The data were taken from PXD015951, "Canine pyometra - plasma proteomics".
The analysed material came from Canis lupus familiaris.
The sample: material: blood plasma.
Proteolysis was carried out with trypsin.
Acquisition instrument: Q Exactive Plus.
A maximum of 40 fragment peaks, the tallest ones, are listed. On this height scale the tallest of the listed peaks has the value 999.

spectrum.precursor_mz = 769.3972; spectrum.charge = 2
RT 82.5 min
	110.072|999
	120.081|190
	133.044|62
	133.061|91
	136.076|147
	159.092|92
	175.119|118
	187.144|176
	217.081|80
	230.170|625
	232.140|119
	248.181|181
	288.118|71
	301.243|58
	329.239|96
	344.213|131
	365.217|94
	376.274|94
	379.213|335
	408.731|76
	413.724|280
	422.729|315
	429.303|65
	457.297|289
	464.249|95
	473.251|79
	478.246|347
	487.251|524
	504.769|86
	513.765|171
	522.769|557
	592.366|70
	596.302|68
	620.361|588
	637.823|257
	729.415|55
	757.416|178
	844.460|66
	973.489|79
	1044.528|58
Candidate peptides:
* [+229.1629]-NLYHSEAFTIN: 99%
Mods: a TMT 6/10/11-plex tag on the N-terminus
Chemical formula: C67[13C]4H105N16[15N]O21
Precursor mass error: +1.5 ppm
Bonds covered: 9 of 10
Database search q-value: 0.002
Observed mass: 1536.780 Da
Residues whose order the peaks leave open: T9-I10
Interpreted peaks:
110.072 → immonium H
230.170 → cleaved tag
620.361 → b3
522.769 → b7²⁺
487.251 → b6²⁺
478.246 → b6-H2O²⁺
422.729 → b5²⁺
457.297 → b2
413.724 → b5-H2O²⁺
637.823 → b9-H2O²⁺
120.081 → immonium F
757.416 → b4
513.765 → b7-H2O²⁺
136.076 → immonium Y
344.213 → b1
133.061 → y1
217.081 → int SE
973.489 → b6
288.118 → int SEA
592.366 → a3
596.302 → b8²⁺
429.303 → a2
1044.528 → b7